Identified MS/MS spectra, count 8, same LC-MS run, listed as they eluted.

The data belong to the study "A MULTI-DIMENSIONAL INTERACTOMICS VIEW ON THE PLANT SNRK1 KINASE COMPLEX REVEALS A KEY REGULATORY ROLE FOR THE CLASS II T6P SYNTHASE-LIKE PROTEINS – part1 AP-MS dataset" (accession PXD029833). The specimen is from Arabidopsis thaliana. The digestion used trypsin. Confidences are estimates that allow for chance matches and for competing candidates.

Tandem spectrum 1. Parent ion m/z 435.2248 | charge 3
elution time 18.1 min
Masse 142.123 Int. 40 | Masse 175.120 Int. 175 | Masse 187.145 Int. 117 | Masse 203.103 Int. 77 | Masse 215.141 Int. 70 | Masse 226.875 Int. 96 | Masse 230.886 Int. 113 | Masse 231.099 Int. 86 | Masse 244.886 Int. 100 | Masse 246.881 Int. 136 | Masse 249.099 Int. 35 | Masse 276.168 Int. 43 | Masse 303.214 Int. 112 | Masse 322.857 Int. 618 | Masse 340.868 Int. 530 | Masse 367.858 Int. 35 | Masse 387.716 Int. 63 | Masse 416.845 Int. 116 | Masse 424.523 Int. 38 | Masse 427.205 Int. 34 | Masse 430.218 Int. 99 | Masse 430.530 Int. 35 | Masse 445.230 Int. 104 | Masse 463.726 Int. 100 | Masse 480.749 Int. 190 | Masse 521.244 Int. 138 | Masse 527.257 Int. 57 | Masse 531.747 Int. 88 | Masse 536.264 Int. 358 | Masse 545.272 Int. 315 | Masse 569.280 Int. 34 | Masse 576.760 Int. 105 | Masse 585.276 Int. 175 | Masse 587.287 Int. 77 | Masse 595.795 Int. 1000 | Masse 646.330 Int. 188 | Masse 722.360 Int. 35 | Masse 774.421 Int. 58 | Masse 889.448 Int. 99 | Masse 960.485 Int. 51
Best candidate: ITEADKNNDRK
Est. probability: 99%
Peak labels: a2 at 187.145 | int(TE-CO) at 203.103 | b2 at 215.141 | int(TE) at 231.099 | y2 at 303.214 | y6²⁺ at 387.716 | y7²⁺ at 445.230 | y8²⁺ at 480.749 | y9-H2O²⁺ at 536.264 | y9²⁺ at 545.272 | y10-NH3²⁺ at 587.287 | y10²⁺ at 595.795 | y5 at 646.330 | y6 at 774.421 | y7 at 889.448 | y8 at 960.485

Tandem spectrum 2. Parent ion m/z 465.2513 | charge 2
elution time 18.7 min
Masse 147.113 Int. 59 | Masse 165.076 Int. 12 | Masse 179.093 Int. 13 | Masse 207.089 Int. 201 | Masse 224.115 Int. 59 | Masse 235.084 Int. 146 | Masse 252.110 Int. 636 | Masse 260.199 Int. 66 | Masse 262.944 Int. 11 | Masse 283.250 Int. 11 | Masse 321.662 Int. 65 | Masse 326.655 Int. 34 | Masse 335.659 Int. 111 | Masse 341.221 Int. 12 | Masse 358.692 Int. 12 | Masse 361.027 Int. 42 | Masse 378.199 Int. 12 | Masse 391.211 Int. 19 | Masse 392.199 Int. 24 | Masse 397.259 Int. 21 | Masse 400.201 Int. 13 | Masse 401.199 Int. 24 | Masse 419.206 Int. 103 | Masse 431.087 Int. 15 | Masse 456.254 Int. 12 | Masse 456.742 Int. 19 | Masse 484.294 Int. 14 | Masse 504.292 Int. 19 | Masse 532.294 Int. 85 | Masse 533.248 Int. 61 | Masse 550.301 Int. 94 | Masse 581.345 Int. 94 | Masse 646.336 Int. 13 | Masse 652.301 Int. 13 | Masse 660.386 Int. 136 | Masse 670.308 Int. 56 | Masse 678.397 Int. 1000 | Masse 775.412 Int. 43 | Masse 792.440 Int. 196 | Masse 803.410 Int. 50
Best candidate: HNPPSHLK
Est. probability: 99%
Peak labels: y1 at 147.113 | a2 at 224.115 | b2-NH3 at 235.084 | b2 at 252.110 | y2 at 260.199 | b6-H2O²⁺ at 326.655 | b6²⁺ at 335.659 | b7²⁺ at 392.199 | y3 at 397.259 | int(PPSH) at 419.206 | p-H2O²⁺ at 456.254 | p-NH3²⁺ at 456.742 | y4 at 484.294 | int(PPSHL) at 532.294 | b5 at 533.248 | y5 at 581.345 | b6-H2O at 652.301 | y6-H2O at 660.386 | b6 at 670.308 | y6 at 678.397 | y7-NH3 at 775.412 | y7 at 792.440

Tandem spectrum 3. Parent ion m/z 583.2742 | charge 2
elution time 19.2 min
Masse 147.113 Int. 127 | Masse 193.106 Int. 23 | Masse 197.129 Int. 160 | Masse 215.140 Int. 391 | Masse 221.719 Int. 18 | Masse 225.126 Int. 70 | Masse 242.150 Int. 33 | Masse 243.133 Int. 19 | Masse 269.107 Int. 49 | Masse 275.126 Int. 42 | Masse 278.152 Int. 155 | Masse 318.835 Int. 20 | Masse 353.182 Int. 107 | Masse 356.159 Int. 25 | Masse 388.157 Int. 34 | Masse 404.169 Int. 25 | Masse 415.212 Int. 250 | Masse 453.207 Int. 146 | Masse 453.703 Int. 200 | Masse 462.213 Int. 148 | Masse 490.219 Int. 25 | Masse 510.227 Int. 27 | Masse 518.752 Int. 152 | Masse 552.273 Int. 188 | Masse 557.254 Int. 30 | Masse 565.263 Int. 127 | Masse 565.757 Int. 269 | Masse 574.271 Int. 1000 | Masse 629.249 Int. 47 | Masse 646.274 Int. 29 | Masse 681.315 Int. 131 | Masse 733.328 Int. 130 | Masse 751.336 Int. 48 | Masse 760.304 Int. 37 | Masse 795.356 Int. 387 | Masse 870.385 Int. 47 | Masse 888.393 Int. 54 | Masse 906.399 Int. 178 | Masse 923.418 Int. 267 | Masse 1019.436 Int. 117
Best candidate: ELQNEHHMK
Est. probability: 99%
Peak labels: y1 at 147.113 | a2 at 215.140 | b2-H2O at 225.126 | int(LQ) at 242.150 | b2 at 243.133 | int(HM) at 269.107 | int(HH) at 275.126 | y2 at 278.152 | b3-H2O at 353.182 | int(EHH) at 404.169 | y3 at 415.212 | y7-H2O²⁺ at 453.207 | y7-NH3²⁺ at 453.703 | y7²⁺ at 462.213 | b8²⁺ at 510.227 | y8²⁺ at 518.752 | y4 at 552.273 | p-H2O²⁺ at 574.271 | y5 at 681.315 | b6-H2O at 733.328 | b6 at 751.336 | y6 at 795.356 | b7-H2O at 870.385 | b7 at 888.393 | y7-NH3 at 906.399 | y7 at 923.418 | b8 at 1019.436

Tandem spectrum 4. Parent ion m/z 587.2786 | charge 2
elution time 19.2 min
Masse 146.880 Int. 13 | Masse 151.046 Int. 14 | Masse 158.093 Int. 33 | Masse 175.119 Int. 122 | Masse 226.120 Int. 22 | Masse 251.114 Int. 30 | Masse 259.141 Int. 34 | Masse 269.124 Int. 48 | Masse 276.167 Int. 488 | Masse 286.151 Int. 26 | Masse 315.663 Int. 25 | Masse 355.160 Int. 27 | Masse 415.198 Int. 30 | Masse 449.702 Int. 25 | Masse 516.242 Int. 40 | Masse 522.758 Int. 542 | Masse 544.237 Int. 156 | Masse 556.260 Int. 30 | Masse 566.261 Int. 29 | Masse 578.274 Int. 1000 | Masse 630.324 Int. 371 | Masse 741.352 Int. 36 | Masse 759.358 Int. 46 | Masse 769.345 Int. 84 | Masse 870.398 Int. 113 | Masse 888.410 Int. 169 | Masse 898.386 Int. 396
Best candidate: EREEPQETR
Est. probability: 99%
Peak labels: y1-NH3 at 158.093 | y1 at 175.119 | int(PQ) at 226.120 | y2-NH3 at 259.141 | b2-NH3 at 269.124 | y2 at 276.167 | b2 at 286.151 | y5²⁺ at 315.663 | int(EPQ) at 355.160 | b3 at 415.198 | b7²⁺ at 449.702 | y4-NH3 at 516.242 | y8²⁺ at 522.758 | b4 at 544.237 | p-H2O²⁺ at 578.274 | y5 at 630.324 | y6-H2O at 741.352 | y6 at 759.358 | b6 at 769.345 | y7-H2O at 870.398 | y7 at 888.410 | b7 at 898.386

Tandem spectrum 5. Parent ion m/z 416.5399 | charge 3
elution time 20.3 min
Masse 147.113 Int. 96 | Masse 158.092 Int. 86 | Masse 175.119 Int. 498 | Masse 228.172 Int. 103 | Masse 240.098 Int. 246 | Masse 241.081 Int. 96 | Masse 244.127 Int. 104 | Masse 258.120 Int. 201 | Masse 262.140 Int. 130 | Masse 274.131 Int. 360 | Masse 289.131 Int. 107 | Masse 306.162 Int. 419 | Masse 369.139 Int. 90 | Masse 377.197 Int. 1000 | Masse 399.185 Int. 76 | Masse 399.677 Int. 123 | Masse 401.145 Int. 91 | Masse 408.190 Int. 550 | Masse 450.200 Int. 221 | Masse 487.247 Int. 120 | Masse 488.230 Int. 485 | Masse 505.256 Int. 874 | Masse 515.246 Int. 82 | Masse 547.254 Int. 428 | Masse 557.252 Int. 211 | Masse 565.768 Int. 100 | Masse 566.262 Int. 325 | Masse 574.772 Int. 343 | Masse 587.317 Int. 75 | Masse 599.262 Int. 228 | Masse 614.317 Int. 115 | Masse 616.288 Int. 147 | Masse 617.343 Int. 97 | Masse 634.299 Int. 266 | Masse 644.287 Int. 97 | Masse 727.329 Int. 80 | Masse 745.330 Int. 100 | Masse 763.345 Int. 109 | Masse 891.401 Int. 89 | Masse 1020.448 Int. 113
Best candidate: VKEQEEQAMR
Est. probability: 99%
Peak labels: y1-NH3 at 158.092 | y1 at 175.119 | b2 at 228.172 | y2-NH3 at 289.131 | y2 at 306.162 | y3 at 377.197 | y4-H2O at 487.247 | y4-NH3 at 488.230 | y4 at 505.256 | int(KEQE) at 515.246 | y9-H2O²⁺ at 565.768 | y9-NH3²⁺ at 566.262 | y9²⁺ at 574.772 | b5 at 614.317 | y5-H2O at 616.288 | y5 at 634.299 | y6-H2O at 745.330 | y6 at 763.345 | y7 at 891.401 | y8 at 1020.448

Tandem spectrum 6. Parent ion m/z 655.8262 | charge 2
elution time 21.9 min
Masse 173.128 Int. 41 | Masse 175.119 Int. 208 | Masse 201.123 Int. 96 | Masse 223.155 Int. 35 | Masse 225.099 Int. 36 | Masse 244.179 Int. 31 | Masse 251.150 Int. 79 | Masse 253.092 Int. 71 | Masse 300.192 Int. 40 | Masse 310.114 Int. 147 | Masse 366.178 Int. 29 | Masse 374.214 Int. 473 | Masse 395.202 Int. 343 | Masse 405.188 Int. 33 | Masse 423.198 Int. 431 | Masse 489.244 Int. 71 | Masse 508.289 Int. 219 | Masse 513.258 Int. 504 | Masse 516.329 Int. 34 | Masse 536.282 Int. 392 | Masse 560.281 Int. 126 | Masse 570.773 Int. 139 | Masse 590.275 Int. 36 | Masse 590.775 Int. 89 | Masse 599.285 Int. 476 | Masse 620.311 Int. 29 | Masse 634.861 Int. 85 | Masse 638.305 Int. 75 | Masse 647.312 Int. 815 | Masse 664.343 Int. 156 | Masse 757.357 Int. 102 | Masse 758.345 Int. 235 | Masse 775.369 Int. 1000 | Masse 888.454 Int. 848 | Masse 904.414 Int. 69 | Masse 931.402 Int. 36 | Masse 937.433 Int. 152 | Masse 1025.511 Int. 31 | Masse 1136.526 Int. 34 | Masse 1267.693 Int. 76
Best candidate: IGDHLQSADAQR
Est. probability: 99%
Peak labels: y1 at 175.119 | int(HL-CO) at 223.155 | int(DH-CO) at 225.099 | int(HL) at 251.150 | int(DH) at 253.092 | int(GDH) at 310.114 | int(DHL) at 366.178 | y3 at 374.214 | a4 at 395.202 | b4-H2O at 405.188 | b4 at 423.198 | y4 at 489.244 | a5 at 508.289 | y9²⁺ at 513.258 | b5 at 536.282 | y5 at 560.281 | y10²⁺ at 570.773 | y11-H2O²⁺ at 590.275 | y11-NH3²⁺ at 590.775 | y11²⁺ at 599.285 | y6 at 647.312 | b6 at 664.343 | y7-H2O at 757.357 | y7-NH3 at 758.345 | y7 at 775.369 | y8 at 888.454 | b9 at 937.433 | y9 at 1025.511 | b11 at 1136.526

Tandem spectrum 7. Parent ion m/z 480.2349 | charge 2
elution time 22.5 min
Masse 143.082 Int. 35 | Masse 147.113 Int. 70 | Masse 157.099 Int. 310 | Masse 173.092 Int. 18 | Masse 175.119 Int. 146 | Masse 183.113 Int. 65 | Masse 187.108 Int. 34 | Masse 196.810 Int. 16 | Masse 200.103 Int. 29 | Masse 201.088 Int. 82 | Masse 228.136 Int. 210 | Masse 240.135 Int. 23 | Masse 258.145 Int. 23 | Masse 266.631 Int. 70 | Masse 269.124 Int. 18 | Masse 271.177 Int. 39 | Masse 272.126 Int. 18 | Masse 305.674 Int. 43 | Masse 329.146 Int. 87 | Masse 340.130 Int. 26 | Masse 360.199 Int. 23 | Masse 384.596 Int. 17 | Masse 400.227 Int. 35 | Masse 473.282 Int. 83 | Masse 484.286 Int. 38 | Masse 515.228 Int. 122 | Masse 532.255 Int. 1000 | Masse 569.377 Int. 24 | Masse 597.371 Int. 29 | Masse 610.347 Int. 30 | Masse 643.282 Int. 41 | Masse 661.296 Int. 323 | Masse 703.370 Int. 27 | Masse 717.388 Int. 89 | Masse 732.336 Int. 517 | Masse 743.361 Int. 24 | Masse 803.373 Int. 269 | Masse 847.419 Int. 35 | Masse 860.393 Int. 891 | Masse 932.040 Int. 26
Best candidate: VGAAEPMER
Est. probability: 99%
Peak labels: int(AA) at 143.082 | b2 at 157.099 | int(AE-CO) at 173.092 | y1 at 175.119 | int(GAA) at 200.103 | int(AE) at 201.088 | b3 at 228.136 | y4²⁺ at 266.631 | int(AAE) at 272.126 | int(GAAE) at 329.146 | y4-NH3 at 515.228 | y4 at 532.255 | y5-H2O at 643.282 | y5 at 661.296 | y6 at 732.336 | y7 at 803.373 | y8 at 860.393

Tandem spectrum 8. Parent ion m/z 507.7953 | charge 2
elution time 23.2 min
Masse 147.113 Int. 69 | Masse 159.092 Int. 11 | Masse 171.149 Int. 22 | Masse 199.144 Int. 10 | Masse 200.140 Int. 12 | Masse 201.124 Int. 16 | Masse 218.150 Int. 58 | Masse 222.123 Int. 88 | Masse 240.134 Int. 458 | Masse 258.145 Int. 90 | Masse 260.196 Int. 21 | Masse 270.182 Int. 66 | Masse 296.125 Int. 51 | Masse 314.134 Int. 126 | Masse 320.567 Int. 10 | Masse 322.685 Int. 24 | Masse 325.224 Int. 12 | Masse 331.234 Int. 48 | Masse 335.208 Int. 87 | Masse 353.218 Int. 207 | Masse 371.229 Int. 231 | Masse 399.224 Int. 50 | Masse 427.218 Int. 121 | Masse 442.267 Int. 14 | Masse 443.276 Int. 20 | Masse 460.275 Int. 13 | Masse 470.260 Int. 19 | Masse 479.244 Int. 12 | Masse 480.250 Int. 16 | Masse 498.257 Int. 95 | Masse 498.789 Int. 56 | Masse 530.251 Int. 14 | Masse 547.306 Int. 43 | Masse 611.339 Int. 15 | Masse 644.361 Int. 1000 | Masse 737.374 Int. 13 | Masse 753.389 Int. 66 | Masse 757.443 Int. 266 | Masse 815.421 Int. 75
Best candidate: EKIPSEIAK
Est. probability: 99%
Peak labels: y1 at 147.113 | y2-H2O at 200.140 | y2-NH3 at 201.124 | y2 at 218.150 | b2-H2O at 240.134 | b2 at 258.145 | int(PSE-H2O) at 296.125 | int(PSE) at 314.134 | y6²⁺ at 322.685 | y3 at 331.234 | b3-H2O at 353.218 | b3 at 371.229 | b7²⁺ at 399.224 | int(IPSE) at 427.218 | y4-H2O at 442.267 | y8²⁺ at 443.276 | y4 at 460.275 | int(PSEIA) at 498.257 | p-H2O²⁺ at 498.789 | y5 at 547.306 | y6 at 644.361 | y7 at 757.443